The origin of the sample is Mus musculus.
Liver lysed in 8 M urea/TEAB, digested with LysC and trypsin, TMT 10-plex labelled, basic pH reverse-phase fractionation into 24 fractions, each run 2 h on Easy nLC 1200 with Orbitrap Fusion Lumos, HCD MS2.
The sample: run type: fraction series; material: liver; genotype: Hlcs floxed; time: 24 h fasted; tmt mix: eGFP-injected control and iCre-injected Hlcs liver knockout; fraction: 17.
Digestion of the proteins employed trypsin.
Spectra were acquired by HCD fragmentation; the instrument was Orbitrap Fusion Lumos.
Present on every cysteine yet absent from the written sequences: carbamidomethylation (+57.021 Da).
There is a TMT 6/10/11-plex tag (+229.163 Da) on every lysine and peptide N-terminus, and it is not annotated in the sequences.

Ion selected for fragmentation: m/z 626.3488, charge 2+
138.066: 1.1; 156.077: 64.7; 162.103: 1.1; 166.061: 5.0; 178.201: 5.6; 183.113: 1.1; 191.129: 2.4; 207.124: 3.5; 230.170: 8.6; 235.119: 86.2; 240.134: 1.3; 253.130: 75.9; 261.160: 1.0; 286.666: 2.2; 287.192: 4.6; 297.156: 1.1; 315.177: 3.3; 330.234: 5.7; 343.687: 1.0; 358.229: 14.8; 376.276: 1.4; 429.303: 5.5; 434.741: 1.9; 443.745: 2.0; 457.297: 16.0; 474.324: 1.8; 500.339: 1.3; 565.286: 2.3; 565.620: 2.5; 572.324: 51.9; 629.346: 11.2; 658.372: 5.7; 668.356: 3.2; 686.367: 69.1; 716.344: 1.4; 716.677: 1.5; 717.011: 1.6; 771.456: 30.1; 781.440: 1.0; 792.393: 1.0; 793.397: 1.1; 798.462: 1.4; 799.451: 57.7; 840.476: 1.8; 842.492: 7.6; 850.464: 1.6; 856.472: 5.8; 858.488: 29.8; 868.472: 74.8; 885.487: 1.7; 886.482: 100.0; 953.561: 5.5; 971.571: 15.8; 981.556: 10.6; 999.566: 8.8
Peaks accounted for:
- 156.08: y(1)
- 253.13: y(2)
- 287.19: b(1)
- 358.23: b(2)
- 457.30: b(3)
- 572.32: b(4)
- 629.35: b(5)
- 686.37: b(6)
- 799.45: b(7)
- 886.48: b(8)
- 999.57: b(9)
- 138.07: y(1)-H2O
- 235.12: y(2)-H2O
- 668.36: b(6)-H2O
- 781.44: b(7)-H2O
- 868.47: b(8)-H2O
- 981.56: b(9)-H2O
- 330.23: a(2)
- 429.30: a(3)
- 658.37: a(6)
- 771.46: a(7)
- 858.49: a(8)
- 971.57: a(9)
- 230.17: whole tag
Peptide candidates:
1) GAVDGGLSIPH [99%]
Modified residues: only the fixed ones
Calculated monoisotopic mass: 1250.6822 Da
Error: +0.7 ppm
Matched intensity: 91%
Bond coverage: 10 of 10
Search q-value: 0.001
Protein match: Large ribosomal subunit protein uL18 (Rpl5, P47962)
Residues: 165-175
Observed mass: 1250.683 Da
Termini: one end was not made by the enzyme
Residues whose order the peaks leave open: none